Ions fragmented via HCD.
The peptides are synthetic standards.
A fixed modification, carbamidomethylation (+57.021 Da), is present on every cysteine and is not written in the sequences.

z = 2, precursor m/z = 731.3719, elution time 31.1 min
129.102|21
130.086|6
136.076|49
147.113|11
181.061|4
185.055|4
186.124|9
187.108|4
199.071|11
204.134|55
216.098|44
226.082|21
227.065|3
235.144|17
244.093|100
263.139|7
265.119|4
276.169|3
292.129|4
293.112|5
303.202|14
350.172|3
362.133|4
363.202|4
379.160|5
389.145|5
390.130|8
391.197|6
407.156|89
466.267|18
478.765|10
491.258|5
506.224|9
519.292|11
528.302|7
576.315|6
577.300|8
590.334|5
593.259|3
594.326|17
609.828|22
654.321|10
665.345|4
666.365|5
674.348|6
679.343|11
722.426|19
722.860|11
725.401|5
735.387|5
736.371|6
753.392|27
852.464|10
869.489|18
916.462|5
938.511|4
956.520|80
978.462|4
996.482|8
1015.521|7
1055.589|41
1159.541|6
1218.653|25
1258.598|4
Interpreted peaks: 129.102 [y(1)-H2O] | 130.086 [y(1)-NH3] | 136.076 [immonium Y] | 147.113 [y(1)] | 186.124 [y(2)-H2O] | 187.108 [y(2)-NH3] | 204.134 [y(2)] | 216.098 [a(2)] | 226.082 [b(2)-H2O] | 227.065 [b(2)-NH3] | 235.144 [int. YV-CO] | 244.093 [b(2)] | 263.139 [int. YV] | 265.119 [int. EY-CO] | 276.169 [int. FK] | 292.129 [int. QY] | 293.112 [int. EY] | 303.202 [y(3)] | 350.172 [int. YVS] | 363.202 [int. SFK] | 379.160 [a(3)] | 389.145 [b(3)-H2O] | 390.130 [b(3)-NH3] | 391.197 [int. QYV] | 407.156 [b(3)] | 466.267 [y(4)] | 478.765 [y(8)++] | 491.258 [int. SFKQ] | 506.224 [b(4)] | 519.292 [y(9)-H2O++] | 528.302 [y(9)++] | 577.300 [y(5)-NH3] | 593.259 [b(5)] | 594.326 [y(5)] | 609.828 [y(10)++] | 665.345 [y(11)-H2O++] | 674.348 [y(11)++] | 722.426 [y(6)] | 722.860 [precursor-NH3++] | 852.464 [y(7)-NH3] | 869.489 [y(7)] | 938.511 [y(8)-H2O] | 956.520 [y(8)] | 978.462 [b(8)-H2O] | 996.482 [b(8)] | 1055.589 [y(9)] | 1159.541 [b(9)] | 1218.653 [y(10)] | 1258.598 [b(10)]
Likeliest peptide: NEYVSFKQYVGK [high]
Modifications: none
Elemental formula: C68H100N16O20
Mass error: -0.5 ppm
Observed mass: 1460.729 Da